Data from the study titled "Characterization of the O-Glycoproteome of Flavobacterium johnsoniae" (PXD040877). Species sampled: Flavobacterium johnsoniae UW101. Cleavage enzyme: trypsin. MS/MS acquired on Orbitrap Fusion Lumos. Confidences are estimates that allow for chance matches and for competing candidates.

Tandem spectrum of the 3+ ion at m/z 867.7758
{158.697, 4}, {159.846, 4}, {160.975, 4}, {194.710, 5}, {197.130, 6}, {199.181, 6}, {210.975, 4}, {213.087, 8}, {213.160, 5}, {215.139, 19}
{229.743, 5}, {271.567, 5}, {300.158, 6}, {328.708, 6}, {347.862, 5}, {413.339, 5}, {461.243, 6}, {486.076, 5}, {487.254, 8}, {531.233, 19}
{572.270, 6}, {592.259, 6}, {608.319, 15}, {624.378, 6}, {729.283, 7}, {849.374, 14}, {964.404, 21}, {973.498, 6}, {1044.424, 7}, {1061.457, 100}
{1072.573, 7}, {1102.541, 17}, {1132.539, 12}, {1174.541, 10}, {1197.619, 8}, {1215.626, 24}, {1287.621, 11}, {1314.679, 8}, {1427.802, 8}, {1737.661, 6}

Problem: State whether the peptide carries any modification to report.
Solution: No.

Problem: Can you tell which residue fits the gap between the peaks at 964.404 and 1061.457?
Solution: gap=97.053; residue=proline (P); residue mass=97.053

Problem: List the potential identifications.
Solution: EIGYEKPVGELVLLPDMEQQGEK, probability 0.99

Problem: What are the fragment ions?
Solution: {"y9": 1061.46, "b11": 1215.63, "y8": 964.40, "y9²⁺": 531.23, "a2": 215.14, "b10": 1102.54, "b11²⁺": 608.32, "y7": 849.37, "y11": 1287.62, "y10": 1174.54, "b11-H2O": 1197.62, "int(PD)": 213.09, "b12": 1314.68, "b9²⁺": 487.25, "y9-NH3": 1044.42, "int(PDMEQQ)": 729.28, "y4": 461.24, "b9": 973.50, "y5-NH3": 572.27, "b5": 592.26, "b3": 300.16, "int(PV)": 197.13, "int(LV)": 213.16}